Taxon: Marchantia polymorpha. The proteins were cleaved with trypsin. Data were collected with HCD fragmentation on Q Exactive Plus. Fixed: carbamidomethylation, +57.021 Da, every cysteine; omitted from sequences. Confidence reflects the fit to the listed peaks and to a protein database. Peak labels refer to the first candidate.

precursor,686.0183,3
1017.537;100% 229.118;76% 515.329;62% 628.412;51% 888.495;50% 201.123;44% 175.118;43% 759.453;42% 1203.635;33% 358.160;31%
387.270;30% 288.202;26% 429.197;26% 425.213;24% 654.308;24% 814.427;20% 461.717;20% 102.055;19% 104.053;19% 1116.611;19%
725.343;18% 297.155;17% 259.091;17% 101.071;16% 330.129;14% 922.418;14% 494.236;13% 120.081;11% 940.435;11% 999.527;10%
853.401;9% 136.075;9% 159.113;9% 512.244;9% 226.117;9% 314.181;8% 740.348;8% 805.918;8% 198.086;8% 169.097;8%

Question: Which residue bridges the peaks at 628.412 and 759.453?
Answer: Measured gap 131.041 versus residue mass 131.040: a match to methionine (M).

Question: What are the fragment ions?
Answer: y1 +R = 175.118 | y2 +L = 288.202 | y3 +V = 387.270 | y4 +Q = 515.329 | y5 +L = 628.412 | y6 +M = 759.453 | y7 +E = 888.495 | y8 +E = 1017.537 | y9 +V = 1116.611 | y10 +S = 1203.635 | y15(2+) = 814.427 | b2 +VE = 229.118 | b3 +E = 358.160 | b4 +A = 429.197 | b7 +PAG = 654.308 | b8 +A = 725.343 | b9 +Q = 853.401 | b10 +S = 940.435 | y8-H2O = 999.527 | y15-NH3(2+) = 805.918 | b10-H2O = 922.418 | a2 = 201.123 | int. AP = 169.097 | int. PAG = 226.117 | int. EE = 259.091 | int. APAG = 297.155 | int. EEA = 330.129 | int. PAGAQ = 425.213 | int. PAGAQS = 512.244 | Q immonium = 101.071 | E immonium = 102.055 | M immonium = 104.053

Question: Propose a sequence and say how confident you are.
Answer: VEEAPAGAQSVEEMLQVLR
Chance of being right: 0.99
Next best: nothing close

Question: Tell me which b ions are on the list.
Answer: b2, b3, b4, b7, b8, b9 and b10.